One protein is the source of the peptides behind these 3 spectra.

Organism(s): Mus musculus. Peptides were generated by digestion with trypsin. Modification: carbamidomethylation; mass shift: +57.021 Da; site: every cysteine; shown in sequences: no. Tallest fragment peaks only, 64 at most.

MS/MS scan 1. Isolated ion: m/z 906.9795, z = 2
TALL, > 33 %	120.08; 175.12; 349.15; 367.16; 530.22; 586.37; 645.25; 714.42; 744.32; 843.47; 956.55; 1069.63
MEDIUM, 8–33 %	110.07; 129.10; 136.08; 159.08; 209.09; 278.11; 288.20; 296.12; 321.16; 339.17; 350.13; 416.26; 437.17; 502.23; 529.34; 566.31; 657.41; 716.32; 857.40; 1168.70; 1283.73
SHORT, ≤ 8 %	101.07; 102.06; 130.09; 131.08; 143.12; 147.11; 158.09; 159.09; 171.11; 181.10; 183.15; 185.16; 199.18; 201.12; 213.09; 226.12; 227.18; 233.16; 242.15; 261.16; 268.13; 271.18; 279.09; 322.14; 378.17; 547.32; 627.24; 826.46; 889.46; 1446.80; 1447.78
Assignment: (pyro)-QPSAYDVILEGAGLQIR - 0.99
What each peak is: 101.07 [imm(Q)] | 102.06 [imm(E)] | 131.08 [SA-CO internal] | 136.08 [imm(Y)] | 143.12 [GL-CO internal] | 158.09 [y1-NH3] | 159.08 [SA internal] | 171.11 [GL internal] | 175.12 [y1] | 181.10 [a2] | 199.18 [IL-CO internal] | 209.09 [b2] | 227.18 [IL internal] | 242.15 [LQ internal] | 268.13 [a3] | 271.18 [y2-NH3] | 278.11 [b3-H2O] | 279.09 [b3-NH3] | 288.20 [y2] | 296.12 [b3] | 322.14 [SAY internal] | 339.17 [a4] | 349.15 [b4-H2O] | 350.13 [b4-NH3] | 367.16 [b4] | 378.17 [YDV internal] | 416.26 [y3] | 437.17 [SAYD internal] | 502.23 [a5] | 529.34 [y4] | 530.22 [b5] | 586.37 [y5] | 627.24 [b6-H2O] | 645.25 [b6] | 657.41 [y6] | 714.42 [y7] | 716.32 [a7] | 744.32 [b7] | 843.47 [y8] | 857.40 [b8] | 956.55 [y9] | 1069.63 [y10] | 1168.70 [y11] | 1283.73 [y12] | 1446.80 [y13]

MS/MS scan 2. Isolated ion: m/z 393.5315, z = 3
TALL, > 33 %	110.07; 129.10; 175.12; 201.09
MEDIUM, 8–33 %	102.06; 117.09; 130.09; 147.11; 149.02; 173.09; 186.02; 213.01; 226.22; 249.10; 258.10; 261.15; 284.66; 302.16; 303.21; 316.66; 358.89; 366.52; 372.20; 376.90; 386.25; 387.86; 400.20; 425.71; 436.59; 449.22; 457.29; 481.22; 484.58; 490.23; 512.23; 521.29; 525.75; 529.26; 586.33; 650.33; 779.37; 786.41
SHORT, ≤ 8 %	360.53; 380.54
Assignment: KAEAEEAM(ox)KR - 0.99
What each peak is: 102.06 [imm(E)] | 175.12 [y1] | 261.15 [y4²⁺] | 303.21 [y2] | 316.66 [y5-H2O²⁺] | 372.20 [prec-CH4SO³⁺] | 386.25 [y3-CH4SO] | 387.86 [prec-NH3³⁺] | 425.71 [y7²⁺] | 457.29 [y4-CH4SO] | 481.22 [y8-H2O²⁺] | 490.23 [y8²⁺] | 512.23 [b5-NH3] | 521.29 [y4] | 525.75 [y9²⁺] | 529.26 [b5] | 586.33 [y5-CH4SO] | 650.33 [y5] | 779.37 [y6]

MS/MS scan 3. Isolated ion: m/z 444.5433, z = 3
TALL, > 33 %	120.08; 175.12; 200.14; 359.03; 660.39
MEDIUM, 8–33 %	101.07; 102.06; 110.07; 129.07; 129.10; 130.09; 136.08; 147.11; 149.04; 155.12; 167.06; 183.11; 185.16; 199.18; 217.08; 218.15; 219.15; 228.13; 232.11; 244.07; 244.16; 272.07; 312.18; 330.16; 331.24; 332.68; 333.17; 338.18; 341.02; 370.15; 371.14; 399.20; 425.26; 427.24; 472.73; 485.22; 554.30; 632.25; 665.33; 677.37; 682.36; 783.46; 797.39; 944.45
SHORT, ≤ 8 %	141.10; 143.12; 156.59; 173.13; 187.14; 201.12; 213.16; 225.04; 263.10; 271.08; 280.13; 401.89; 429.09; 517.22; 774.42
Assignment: QCVFDQELHR - 0.99
What each peak is: 101.07 [a1] | 102.06 [imm(E)] | 110.07 [imm(H)] | 120.08 [imm(F)] | 156.59 [y2²⁺] | 175.12 [y1] | 271.08 [b2-H2O] | 272.07 [b2-NH3] | 312.18 [y2] | 332.68 [y5-H2O²⁺] | 333.17 [y5-NH3²⁺] | 370.15 [b3-H2O] | 371.14 [b3-NH3] | 399.20 [y6²⁺] | 425.26 [y3] | 472.73 [y7²⁺] | 517.22 [b4-H2O] | 554.30 [y4] | 632.25 [b5-H2O] | 665.33 [y5-NH3] | 682.36 [y5] | 797.39 [y6] | 944.45 [y7]

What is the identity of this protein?
Laminin subunit gamma-2 (Lamc2, Q61092).

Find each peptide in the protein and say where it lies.
QCVFDQELHR (36-45), QPSAYDVILEGAGLQIR (281-297), KAEAEEAMKR (965-974).

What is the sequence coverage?
37 of the 1191 residues, or 3%.